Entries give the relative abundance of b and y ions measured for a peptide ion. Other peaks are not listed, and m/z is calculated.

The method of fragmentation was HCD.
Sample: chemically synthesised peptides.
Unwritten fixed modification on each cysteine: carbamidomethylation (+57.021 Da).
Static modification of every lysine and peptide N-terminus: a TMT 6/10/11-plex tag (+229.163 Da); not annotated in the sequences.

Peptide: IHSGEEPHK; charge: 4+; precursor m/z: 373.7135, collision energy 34
204.134 2 y3+++
240.660 19 b2++
257.171 60 y2++
284.176 16 b3++
305.697 33 y3++
312.687 16 b4++
343.254 56 b1
376.276 100 y1
377.208 18 b5++
383.867 2 y8+++
441.730 7 b6++
463.251 3 y6++
480.313 16 b2
506.767 3 y7++
513.335 33 y2
567.345 3 b3
610.387 17 y3
624.367 3 b4
753.409 5 b5
882.452 1 b6

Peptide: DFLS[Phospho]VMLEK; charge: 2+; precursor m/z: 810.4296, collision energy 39
345.197 100 b1
376.276 94 y1
492.266 66 b2
505.318 25 y2
618.402 37 y3
749.443 30 y4
848.511 17 y5

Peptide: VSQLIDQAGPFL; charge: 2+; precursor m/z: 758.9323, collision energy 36
279.170 32 y2
329.239 40 b1
376.223 51 y3
416.271 11 b2
433.245 16 y4
504.282 3 y5
544.329 57 b3
657.413 100 b4
770.497 60 b5
885.524 83 b6
1013.583 53 b7
1084.620 38 b8
1141.641 49 b9

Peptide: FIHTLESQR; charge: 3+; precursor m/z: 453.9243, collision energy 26
175.119 12 y1
303.178 16 y2
314.194 89 b3++
316.672 3 y5++
364.718 72 b4++
367.196 5 y6++
377.239 17 b1
390.210 35 y3
421.260 9 b5++
435.725 8 y7++
485.782 13 b6++
490.323 100 b2
519.252 98 y4
529.298 3 b7++
593.327 6 b8++
627.382 30 b3
632.336 83 y5
728.429 4 b4
733.384 82 y6
870.443 2 y7

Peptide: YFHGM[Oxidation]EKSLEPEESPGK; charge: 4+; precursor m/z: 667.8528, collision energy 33
265.679 89 y3++
309.195 13 y4++
339.184 5 b3++
367.695 5 b4++
376.276 11 y1
393.234 4 b1
433.297 37 y2
441.212 4 b5++
456.578 6 b7+++
485.588 12 b8+++
486.764 15 y7++
505.734 3 b6++
523.283 13 b9+++
530.350 100 y3
540.302 6 b2
566.297 71 b10+++
598.648 9 b11+++
617.382 31 y4
641.662 19 b12+++
677.361 8 b3
684.363 6 b7++
684.676 20 b13+++
713.687 14 b14+++
727.879 3 b8++
746.425 13 y5
784.421 10 b9++
848.942 59 b10++
875.467 4 y6
894.493 1 y12++
961.990 6 b12++
972.520 10 y7
1026.511 8 b13++
1070.027 5 b14++

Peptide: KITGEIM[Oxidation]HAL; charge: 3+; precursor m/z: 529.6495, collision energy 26
132.102 3 y1
203.139 12 y2
294.218 3 b1++
340.198 10 y3
350.760 4 b2++
401.284 3 b3++
494.316 25 b5++
550.858 43 b6++
624.375 100 b7++
692.905 10 b8++